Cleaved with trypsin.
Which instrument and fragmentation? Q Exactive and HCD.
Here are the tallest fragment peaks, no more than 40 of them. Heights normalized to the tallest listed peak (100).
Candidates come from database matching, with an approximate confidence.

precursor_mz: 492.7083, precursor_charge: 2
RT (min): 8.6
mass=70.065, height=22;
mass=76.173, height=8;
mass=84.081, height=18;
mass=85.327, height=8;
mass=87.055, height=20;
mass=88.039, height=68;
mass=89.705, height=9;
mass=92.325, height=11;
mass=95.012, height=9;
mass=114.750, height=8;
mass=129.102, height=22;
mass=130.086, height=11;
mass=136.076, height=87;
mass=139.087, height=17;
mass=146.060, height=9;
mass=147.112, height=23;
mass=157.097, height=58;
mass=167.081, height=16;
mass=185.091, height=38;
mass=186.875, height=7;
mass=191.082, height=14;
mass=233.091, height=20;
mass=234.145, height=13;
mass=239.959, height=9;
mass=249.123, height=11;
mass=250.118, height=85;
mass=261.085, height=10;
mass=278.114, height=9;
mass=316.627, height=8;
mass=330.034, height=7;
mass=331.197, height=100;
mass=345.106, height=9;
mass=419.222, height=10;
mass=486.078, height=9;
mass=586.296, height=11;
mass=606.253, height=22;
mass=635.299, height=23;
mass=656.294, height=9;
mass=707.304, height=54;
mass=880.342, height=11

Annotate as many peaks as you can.
331.20 = y3; 136.08 = immonium Y; 250.12 = a2; 88.04 = immonium D; 157.10 = internal-PS-CO; 707.30 = y6; 185.09 = internal-PS; 147.11 = y1; 70.07 = immonium P; 606.25 = y5; 129.10 = y1-H2O; 87.06 = a1; 84.08 = immonium K-NH3; 167.08 = internal-PS-H2O; 234.15 = y2; 130.09 = y1-NH3; 261.09 = b2-NH3; 278.11 = b2

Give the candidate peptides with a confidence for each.
NYTC[Carbamidomethyl]DPSK (confident)

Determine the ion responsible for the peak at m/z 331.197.
The ion y3 gives the peak at m/z 331.197; it corresponds to the last 3 residues (PSK), charge 1+.

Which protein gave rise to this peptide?
Subtilisin-like protease SBT1.7 (SBT1.7, O65351, Arabidopsis thaliana), residues 644 to 651 (not unique: other genes encoding it, 4).